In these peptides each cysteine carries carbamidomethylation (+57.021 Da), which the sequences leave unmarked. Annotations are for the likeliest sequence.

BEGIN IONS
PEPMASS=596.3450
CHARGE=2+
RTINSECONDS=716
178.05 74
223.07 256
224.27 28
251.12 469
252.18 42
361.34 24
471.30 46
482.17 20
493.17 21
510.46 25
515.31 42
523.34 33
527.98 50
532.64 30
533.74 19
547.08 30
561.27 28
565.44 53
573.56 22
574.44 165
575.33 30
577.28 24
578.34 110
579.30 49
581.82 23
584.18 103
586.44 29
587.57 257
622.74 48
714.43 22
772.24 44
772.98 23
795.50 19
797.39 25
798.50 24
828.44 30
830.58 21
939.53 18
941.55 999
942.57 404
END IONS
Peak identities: 361.34 -> y3 +TIK | 941.55 -> y9 | 471.30 -> y9(2+) | 527.98 -> y10(2+) +I | 251.12 -> b2 +HI | 584.18 -> y6-18 | 223.07 -> a2 | 587.57 -> precursor-18(2+) | 942.57 -> y9+i
Sequence: HIPQNGAITIK
ID confidence: probable, 85%
Elemental formula: C53H90N16O15 | Calculated mass: 1190.6772 Da | Bond coverage: 3 of 10 | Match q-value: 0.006 | Protein: Mitochondrial RNA binding complex 1 subunit (Tb03.30P12.500, Q57ZC9) | Protein positions: 77-87 | Taxon: Trypanosoma brucei | Residues whose order the peaks leave open: P3-I8, T9-K11

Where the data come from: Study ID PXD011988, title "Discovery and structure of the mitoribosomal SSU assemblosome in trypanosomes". Species sampled: Trypanosoma brucei brucei TREU927. Sample details: strain: TREU927; material: affinity-purified mitoribosomal small subunit assembly intermediate. Digestion: trypsin. Instrument of acquisition: LTQ Orbitrap Elite. MS2 resolution: low (0.5 m/z tolerance).